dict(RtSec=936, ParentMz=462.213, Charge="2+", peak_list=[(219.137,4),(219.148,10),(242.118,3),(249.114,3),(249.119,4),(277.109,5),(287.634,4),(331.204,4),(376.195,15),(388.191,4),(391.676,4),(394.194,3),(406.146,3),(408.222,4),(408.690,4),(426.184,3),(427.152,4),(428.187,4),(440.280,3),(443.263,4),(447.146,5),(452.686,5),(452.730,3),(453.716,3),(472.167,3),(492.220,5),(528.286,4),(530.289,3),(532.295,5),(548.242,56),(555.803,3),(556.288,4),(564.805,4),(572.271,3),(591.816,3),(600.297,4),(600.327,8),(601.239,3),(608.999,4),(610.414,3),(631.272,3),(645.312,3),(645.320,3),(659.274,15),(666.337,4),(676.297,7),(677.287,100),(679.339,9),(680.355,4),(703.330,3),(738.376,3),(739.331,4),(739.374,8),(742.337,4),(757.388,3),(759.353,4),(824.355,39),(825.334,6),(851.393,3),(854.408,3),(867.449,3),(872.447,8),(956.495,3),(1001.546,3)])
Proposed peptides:
- VFEGDSNR: good, 90%
Mods: none
Elemental formula: C38H58N12O15
Calculated monoisotopic mass: 922.4145 Da
Cleavages seen: 3 of 7
Protein match: Uncharacterized protein (NEF87_000414, A0ABY6HNR3)
Residues: 33-40
Precursor neutral mass: 922.411 Da
Residues whose order the peaks leave open: E3-D5, S6-R8
Identified fragments:
y3 +SNR	376.195
y6 +EGD	677.287
y7 +F	824.355
b5	548.242
y6-H2O	659.274
a2	219.148

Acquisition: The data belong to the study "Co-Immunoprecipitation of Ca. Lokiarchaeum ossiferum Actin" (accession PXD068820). Sample organism: Candidatus Lokiarchaeum ossiferum. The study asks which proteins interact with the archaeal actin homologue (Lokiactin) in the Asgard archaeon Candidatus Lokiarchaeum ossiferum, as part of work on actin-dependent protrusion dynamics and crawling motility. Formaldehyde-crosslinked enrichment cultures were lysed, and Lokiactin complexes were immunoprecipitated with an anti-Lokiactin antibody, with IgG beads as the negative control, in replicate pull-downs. Experimental condition: material: formaldehyde-crosslinked cell lysate; treatment: anti-Lokiactin antibody pull-down; extract: immunoprecipitation, on-bead digest. For digestion, trypsin was used. Tandem mass spectra were obtained on timsTOF HT.